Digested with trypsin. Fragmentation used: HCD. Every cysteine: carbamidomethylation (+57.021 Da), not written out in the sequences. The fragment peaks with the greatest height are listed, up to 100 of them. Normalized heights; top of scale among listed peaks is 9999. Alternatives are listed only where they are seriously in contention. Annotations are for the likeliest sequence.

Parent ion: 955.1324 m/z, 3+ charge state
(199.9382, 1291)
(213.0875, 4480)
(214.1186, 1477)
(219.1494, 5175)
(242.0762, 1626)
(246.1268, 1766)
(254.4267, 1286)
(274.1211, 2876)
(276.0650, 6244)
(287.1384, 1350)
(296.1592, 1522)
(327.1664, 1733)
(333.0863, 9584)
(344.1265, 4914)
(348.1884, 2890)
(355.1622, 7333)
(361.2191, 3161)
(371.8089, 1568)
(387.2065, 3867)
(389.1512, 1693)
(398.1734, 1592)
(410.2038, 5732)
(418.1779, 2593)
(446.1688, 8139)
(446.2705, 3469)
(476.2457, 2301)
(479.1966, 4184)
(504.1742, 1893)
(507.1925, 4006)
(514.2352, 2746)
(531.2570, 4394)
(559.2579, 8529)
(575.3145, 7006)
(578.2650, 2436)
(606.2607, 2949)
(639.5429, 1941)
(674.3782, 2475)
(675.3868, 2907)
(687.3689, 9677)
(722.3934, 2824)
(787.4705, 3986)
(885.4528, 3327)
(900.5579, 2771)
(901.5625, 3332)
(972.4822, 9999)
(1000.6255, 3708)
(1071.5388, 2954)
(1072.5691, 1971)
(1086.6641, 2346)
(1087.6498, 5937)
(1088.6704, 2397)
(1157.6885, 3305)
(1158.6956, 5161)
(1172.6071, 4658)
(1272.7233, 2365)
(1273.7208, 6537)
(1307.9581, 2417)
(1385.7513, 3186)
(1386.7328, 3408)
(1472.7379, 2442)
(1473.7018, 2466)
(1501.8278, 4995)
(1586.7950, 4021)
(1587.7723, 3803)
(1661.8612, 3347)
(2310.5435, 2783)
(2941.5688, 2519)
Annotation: {"214.1186": "int. GGV", "333.0863": "b(3)", "344.1265": "int. PDM", "387.2065": "int. CLI", "389.1512": "int. DCL", "398.1734": "int. SYF", "418.1779": "a(4)", "446.1688": "b(4)", "446.2705": "y(3)", "507.1925": "int. PDMY", "531.2570": "a(5)", "559.2579": "b(5)", "575.3145": "y(4)", "606.2607": "int. PDMYV", "722.3934": "y(5)", "885.4528": "y(6)", "972.4822": "y(7)", "1071.5388": "y(8)", "1172.6071": "y(9)", "1472.7379": "y(13)", "1586.7950": "y(14)"}
Matches:
  GDCLIIPDMYVNSGGVTVSYFEWLK [99%]
Mods: only the fixed ones
Chemical formula: C131H195N29O39S2
Calculated monoisotopic mass: 2862.3608 Da
Matched intensity: 38%
Backbone bonds with an ion: 12 of 24
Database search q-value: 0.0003
Neutral mass: 2862.375 Da
Residues the ladder does not order: G1-C3, I6-V11, S13-V16, W23-K25
Probably co-isolated: FVCDLDASVLLVVDSVR/2 at m/z 954.00, with y(3) 361.2191, y(4) 476.2457, y(6) 674.3782, y(7) 787.4705, y(11) 1157.6885, y(12) 1272.7233